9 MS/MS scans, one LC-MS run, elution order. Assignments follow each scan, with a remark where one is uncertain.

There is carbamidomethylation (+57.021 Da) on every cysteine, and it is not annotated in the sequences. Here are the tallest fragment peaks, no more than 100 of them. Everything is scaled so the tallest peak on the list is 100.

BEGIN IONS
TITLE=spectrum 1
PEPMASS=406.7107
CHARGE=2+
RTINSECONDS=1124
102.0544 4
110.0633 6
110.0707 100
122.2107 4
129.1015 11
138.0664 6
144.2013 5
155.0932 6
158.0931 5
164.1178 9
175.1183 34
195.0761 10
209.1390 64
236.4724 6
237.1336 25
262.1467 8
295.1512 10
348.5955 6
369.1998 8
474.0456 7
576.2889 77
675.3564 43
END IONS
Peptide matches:
1. VHWASGR - 0.55
2. HVWASGR - 0.05
3. another sequence or form - 0.40
The peaks leave doubt about the order of one residue pair.
Peak assignments (first sequence): 110.0707 H immonium | 158.0931 y(1)-NH3+ | 175.1183 y(1)+ | 209.1390 a(2)+ | 237.1336 b(2)+ | 576.2889 y(5)+

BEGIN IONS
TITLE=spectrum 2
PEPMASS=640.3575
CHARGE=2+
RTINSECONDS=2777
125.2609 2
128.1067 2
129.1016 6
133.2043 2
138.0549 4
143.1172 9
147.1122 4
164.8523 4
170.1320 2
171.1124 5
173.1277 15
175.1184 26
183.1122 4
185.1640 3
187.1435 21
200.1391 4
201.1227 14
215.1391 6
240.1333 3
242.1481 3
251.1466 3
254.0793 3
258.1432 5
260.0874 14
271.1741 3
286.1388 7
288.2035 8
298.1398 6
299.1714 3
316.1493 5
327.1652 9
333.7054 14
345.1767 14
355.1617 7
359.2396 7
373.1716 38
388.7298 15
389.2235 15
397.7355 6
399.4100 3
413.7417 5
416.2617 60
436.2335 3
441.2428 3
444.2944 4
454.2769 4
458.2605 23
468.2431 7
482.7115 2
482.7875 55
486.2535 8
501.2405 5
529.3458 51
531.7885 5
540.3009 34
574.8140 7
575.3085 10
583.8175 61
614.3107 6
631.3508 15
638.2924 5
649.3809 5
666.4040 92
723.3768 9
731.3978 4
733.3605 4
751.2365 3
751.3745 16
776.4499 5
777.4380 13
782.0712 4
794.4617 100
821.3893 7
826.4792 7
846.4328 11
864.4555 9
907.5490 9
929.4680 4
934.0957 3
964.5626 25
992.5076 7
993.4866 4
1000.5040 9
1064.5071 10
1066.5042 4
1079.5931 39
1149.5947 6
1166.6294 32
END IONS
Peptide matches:
1. ISDGIQHLGALR - 0.99
Peak assignments: 143.1172 internal-GI-CO | 171.1124 internal-GI | 173.1277 a(2)+ | 175.1184 y(1)+ | 183.1122 b(2)-H2O+ | 201.1227 b(2)+ | 242.1481 internal-IQ | 260.0874 internal-SDG | 271.1741 y(2)-NH3+ | 286.1388 internal-DGI | 288.2035 y(2)+ | 298.1398 b(3)-H2O+ | 299.1714 internal-GIQ | 316.1493 b(3)+ | 333.7054 y(6)++ | 345.1767 a(4)+ | 355.1617 b(4)-H2O+ | 359.2396 y(3)+ | 373.1716 b(4)+ | 389.2235 y(7)-NH3++ | 397.7355 y(7)++ | 416.2617 y(4)+ | 454.2769 y(8)++ | 458.2605 a(5)+ | 468.2431 b(5)-H2O+ | 482.7875 y(9)++ | 486.2535 b(5)+ | 529.3458 y(5)+ | 531.7885 y(10)-NH3++ | 540.3009 y(10)++ | 574.8140 y(11)-H2O++ | 575.3085 y(11)-NH3++ | 583.8175 y(11)++ | 614.3107 b(6)+ | 631.3508 p-H2O++ | 649.3809 y(6)-NH3+ | 666.4040 y(6)+ | 723.3768 a(7)+ | 733.3605 b(7)-H2O+ | 751.3745 b(7)+ | 777.4380 y(7)-NH3+ | 794.4617 y(7)+ | 864.4555 b(8)+ | 907.5490 y(8)+ | 964.5626 y(9)+ | 992.5076 b(10)+ | 1079.5931 y(10)+ | 1149.5947 y(11)-NH3+ | 1166.6294 y(11)+

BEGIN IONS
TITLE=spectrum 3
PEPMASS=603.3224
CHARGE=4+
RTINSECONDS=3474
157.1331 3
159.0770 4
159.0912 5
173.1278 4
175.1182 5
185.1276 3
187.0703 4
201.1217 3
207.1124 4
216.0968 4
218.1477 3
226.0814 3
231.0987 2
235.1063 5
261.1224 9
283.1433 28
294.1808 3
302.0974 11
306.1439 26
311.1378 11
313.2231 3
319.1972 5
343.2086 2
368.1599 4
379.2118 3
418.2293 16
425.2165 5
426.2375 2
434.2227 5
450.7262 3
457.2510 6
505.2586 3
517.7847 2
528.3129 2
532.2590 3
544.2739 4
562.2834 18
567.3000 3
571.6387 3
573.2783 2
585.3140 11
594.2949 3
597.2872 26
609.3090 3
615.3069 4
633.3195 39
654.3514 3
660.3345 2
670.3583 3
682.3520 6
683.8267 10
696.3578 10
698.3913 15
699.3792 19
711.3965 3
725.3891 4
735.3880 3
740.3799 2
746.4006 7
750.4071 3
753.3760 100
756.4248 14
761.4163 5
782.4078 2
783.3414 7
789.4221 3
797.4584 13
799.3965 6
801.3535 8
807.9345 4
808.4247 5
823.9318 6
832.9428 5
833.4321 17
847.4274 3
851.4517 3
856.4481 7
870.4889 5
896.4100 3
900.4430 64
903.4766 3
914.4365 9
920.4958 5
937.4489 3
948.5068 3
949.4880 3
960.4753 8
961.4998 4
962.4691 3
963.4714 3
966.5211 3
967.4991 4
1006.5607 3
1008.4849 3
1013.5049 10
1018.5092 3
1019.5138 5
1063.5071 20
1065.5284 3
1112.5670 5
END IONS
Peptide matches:
1. KLASQGNPPLKEWQSLAGSPSSK - 0.99
Peak assignments: 159.0912 W immonium | 216.0968 internal-AGS | 313.2231 b(3)+ | 418.2293 y(4)+ | 505.2586 y(5)+ | 528.3129 b(5)+ | 544.2739 y(6)-H2O+ | 562.2834 y(6)+ | 609.3090 y(17)+++ | 615.3069 y(7)-H2O+ | 633.3195 y(7)+ | 682.3520 b(7)-NH3+ | 699.3792 b(7)+ | 725.3891 b(13)++ | 746.4006 y(8)+ | 750.4071 y(14)-H2O++ | 789.4221 b(14)++ | 807.9345 y(15)++ | 823.9318 b(15)-H2O++ | 832.9428 b(15)++ | 833.4321 y(9)+ | 856.4481 y(16)++ | 961.4998 y(10)+ | 1006.5607 b(10)+
Probably co-isolated: AAYFGVYDTAK/2 at m/z 603.29, with 218.1477 y(2)+ | 306.1439 b(3)+ | 319.1972 y(3)+ | 434.2227 y(4)+ | 597.2872 y(5)+ | 696.3578 y(6)+ | 753.3760 y(7)+ | 900.4430 y(8)+ | 1063.5071 y(9)+

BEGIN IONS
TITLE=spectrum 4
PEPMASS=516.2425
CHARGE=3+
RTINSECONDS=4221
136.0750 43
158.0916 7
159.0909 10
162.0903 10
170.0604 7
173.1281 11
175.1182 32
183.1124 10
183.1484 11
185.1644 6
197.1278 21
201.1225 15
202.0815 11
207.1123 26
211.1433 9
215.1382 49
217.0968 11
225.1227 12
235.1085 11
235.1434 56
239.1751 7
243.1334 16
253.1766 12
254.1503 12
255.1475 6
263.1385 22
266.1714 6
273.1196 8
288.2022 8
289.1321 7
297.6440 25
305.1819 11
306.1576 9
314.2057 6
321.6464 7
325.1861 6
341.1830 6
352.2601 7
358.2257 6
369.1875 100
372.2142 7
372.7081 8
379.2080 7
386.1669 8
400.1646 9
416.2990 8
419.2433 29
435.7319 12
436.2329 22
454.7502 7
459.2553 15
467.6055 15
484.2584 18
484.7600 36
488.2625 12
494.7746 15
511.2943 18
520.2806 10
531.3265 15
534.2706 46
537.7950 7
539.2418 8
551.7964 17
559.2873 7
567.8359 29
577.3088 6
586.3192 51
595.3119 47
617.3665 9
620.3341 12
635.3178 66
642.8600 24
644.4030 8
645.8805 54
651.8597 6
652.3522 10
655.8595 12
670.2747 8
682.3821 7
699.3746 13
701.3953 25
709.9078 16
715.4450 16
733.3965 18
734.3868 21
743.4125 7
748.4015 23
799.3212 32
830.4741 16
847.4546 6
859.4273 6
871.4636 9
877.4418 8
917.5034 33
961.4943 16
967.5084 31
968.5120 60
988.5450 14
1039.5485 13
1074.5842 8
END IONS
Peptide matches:
1. LQHCMELTDLMR - 0.99
Peak assignments: 158.0916 y(1)-NH3+ | 175.1182 y(1)+ | 225.1227 b(2)-NH3+ | 289.1321 y(2)-NH3+ | 306.1576 y(2)+ | 379.2080 b(3)+ | 400.1646 b(6)++ | 419.2433 y(3)+ | 534.2706 y(4)+ | 539.2418 b(4)+ | 635.3178 y(5)+ | 670.2747 b(5)+ | 748.4015 y(6)+ | 799.3212 b(6)+ | 859.4273 y(7)-H2O+ | 877.4418 y(7)+
Probably co-isolated: YVLPLNIDKADTGK/3 at m/z 516.29, with 263.1385 b(2)+ | 305.1819 y(3)+ | 847.4546 y(8)+ | 961.4943 y(9)+ | 1074.5842 y(10)+

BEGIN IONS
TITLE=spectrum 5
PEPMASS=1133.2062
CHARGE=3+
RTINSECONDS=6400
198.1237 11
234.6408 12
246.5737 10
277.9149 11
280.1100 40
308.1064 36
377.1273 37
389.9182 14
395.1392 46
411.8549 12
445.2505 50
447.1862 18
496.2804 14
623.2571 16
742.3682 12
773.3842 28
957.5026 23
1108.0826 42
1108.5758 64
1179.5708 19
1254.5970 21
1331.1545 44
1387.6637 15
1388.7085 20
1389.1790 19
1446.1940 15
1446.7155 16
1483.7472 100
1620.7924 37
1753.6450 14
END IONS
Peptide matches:
1. CFSIDNPGYEPEVVAVHPGGDTVAIGGVDGNVR - 0.90
Peak assignments: 280.1100 a(2)+ | 308.1064 b(2)+ | 377.1273 b(3)-H2O+ | 395.1392 b(3)+ | 445.2505 y(4)+ | 447.1862 internal-PGYE | 623.2571 b(5)+ | 742.3682 y(16)++ | 773.3842 y(8)+ | 957.5026 y(10)+ | 1108.0826 y(23)++ | 1108.5758 y(23)++ isotope | 1331.1545 y(27)++ | 1483.7472 y(16)+ | 1620.7924 y(17)+

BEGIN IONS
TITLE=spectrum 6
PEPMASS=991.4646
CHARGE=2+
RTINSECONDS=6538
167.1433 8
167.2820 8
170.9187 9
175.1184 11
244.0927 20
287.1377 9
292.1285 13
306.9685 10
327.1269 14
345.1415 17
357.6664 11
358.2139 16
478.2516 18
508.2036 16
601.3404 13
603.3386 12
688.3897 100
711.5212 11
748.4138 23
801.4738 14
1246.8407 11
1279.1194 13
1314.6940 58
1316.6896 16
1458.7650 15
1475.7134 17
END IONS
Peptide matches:
1. QDTYCPMADVIPLTETK - 0.90
Peak assignments: 244.0927 b(2)+ | 327.1269 b(3)-H2O+ | 345.1415 b(3)+ | 478.2516 y(4)+ | 508.2036 b(4)+ | 688.3897 y(6)+ | 801.4738 y(7)+ | 1314.6940 y(12)+

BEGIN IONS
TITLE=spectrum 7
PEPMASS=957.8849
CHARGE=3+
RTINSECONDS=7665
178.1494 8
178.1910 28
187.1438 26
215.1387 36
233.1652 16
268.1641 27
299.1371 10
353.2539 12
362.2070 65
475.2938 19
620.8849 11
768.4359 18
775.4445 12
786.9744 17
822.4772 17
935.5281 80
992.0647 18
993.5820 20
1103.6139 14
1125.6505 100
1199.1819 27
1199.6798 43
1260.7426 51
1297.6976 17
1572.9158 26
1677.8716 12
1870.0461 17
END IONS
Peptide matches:
1. TLFIFPGLLPEAPSKPGLPKPQATVPR - 0.90
Peak assignments: 187.1438 a(2)+ | 215.1387 b(2)+ | 268.1641 internal-PGL | 362.2070 b(3)+ | 475.2938 b(4)+ | 768.4359 y(7)+ | 822.4772 y(16)++ | 935.5281 y(18)++ | 992.0647 y(19)++ | 993.5820 y(9)+ | 1125.6505 y(22)++ | 1199.1819 y(23)++ | 1199.6798 y(23)++ isotope | 1260.7426 y(12)+ | 1572.9158 y(15)+ | 1870.0461 y(18)+

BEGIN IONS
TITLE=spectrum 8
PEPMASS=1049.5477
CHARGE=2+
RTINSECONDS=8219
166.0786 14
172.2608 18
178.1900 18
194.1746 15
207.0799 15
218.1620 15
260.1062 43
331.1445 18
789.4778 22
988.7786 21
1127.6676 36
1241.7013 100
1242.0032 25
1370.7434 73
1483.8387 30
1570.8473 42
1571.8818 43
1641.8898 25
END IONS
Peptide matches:
1. WQNVSLESWNQPRKLGR - 0.90
Peak assignments: 1241.7013 y(10)+ | 1370.7434 y(11)+ | 1483.8387 y(12)+ | 1570.8473 y(13)+

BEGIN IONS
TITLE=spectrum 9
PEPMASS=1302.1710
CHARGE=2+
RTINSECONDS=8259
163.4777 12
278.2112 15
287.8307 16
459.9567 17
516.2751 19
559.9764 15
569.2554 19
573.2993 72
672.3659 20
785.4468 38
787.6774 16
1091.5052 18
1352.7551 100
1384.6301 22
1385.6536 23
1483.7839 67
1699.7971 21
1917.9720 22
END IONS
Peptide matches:
1. ETLQDVSFTVMPGQTLALVGPSGAGK - 0.90
Peak assignments: 516.2751 y(6)+ | 569.2554 b(5)-H2O+ | 573.2993 y(7)+ | 672.3659 y(8)+ | 785.4468 y(9)+ | 1352.7551 y(15)+ | 1483.7839 y(16)+ | 1917.9720 y(20)+

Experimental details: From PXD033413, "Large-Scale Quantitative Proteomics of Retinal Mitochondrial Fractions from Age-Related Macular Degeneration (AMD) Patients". Sample from Homo sapiens. Sample details: material: retinal pigment epithelium, organelle-enriched fraction; clinical group: no AMD (Minnesota Grading System stage 1). Digestion: trypsin. The spectra were recorded on Orbitrap Fusion Lumos.